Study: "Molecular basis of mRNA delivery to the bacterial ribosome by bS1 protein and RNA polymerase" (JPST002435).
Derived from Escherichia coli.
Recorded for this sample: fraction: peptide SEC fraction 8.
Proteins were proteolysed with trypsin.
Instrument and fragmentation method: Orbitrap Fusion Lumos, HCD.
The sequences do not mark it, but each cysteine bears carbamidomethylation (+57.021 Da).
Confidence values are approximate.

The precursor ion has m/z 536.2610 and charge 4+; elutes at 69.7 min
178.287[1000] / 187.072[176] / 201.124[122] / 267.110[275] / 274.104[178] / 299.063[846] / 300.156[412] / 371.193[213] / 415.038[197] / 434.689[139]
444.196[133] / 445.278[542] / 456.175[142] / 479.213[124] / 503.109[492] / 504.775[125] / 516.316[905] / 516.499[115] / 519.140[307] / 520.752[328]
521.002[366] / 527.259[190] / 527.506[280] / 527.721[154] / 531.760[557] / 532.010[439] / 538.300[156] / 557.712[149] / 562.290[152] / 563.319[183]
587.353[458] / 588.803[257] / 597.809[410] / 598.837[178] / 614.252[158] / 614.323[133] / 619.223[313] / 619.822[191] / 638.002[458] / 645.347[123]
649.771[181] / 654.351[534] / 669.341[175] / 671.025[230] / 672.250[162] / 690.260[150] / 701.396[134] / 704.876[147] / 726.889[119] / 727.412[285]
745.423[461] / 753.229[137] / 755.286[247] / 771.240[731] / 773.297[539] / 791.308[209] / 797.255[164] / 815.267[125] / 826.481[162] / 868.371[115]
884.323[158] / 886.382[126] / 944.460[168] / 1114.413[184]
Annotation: 445.278 y4+, 516.316 y5+, 587.353 y6+, 745.423 y8+, 619.822 y13++, 726.889 y15++, 274.104 b3+, 619.223 b6+, 690.260 b7+, 791.308 b8+, 1114.413 b11+, 727.412 y8-H2O+, 826.481 y9-H2O+, 672.250 b7-H2O+, 773.297 b8-H2O+, 886.382 b9-H2O+, 531.760 parent-H2O++++, 532.010 parent-H2O++++ isotope
Matches: {"SGETEDATIADLAVGTAAGQIK plus an aluminium ion in place of three protons (+23.958 Da), site not determined": "40%"}
Neutral mass: 2141.015 Da